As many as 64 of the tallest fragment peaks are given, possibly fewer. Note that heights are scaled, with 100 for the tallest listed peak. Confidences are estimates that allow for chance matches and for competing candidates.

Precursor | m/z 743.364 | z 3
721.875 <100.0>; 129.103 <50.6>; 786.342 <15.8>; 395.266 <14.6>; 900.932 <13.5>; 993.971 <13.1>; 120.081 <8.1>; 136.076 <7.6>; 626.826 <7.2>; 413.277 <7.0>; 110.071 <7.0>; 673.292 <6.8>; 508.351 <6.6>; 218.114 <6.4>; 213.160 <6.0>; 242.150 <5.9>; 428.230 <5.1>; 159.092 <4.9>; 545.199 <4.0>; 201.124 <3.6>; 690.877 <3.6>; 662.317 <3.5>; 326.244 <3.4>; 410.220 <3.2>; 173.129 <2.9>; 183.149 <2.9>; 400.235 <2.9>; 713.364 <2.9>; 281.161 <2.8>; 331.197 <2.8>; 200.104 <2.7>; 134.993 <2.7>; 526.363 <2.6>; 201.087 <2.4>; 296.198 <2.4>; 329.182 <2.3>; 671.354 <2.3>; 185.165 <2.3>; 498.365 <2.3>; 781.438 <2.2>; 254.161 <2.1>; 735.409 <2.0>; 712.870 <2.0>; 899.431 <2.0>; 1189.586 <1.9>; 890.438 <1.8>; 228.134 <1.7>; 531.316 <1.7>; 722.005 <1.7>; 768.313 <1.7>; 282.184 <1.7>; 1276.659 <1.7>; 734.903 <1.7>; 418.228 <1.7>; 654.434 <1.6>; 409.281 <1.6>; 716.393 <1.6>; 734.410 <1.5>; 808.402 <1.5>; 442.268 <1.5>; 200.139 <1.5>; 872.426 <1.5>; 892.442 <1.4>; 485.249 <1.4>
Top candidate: (+42.01)-AKWGEGDPRWIVEERADAT, 0.90
Elemental formula: C98H146N28O32
Cleavages seen: 6 of 18
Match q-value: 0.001
Protein's organism: Homo sapiens
Measured neutral mass: 2227.070 Da
Order not shown by the fragments: A1-K2, E5-D7, P8-R9, W10-E13, E14-T19
Explained peaks:
W immonium 159.092
internal-IV-CO 185.165
internal-IV 213.160
b2 242.150
internal-PR 254.161
a3 400.235
b3-H2O 410.220
b3 428.230
b4 485.249
y6 662.317
y12-H2O(2+) 712.870
y12-NH3(2+) 713.364
y12(2+) 721.875
internal-PRWIVE 781.438
b7 786.342
y15(2+) 872.426
y16(2+) 900.932
y17(2+) 993.971
y10 1189.586

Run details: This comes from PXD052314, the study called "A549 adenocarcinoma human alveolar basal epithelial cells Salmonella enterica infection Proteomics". The study's record names Escherichia coli and Homo sapiens. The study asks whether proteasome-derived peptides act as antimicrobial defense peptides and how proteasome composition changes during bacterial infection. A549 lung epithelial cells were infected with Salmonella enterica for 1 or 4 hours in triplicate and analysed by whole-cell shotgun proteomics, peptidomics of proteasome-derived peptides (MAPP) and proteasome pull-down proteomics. The sample: strain: A549; material: cells. No protease step here; the peptides were measured undigested. The instrument was Orbitrap Exploris 480, and the fragmentation method was HCD.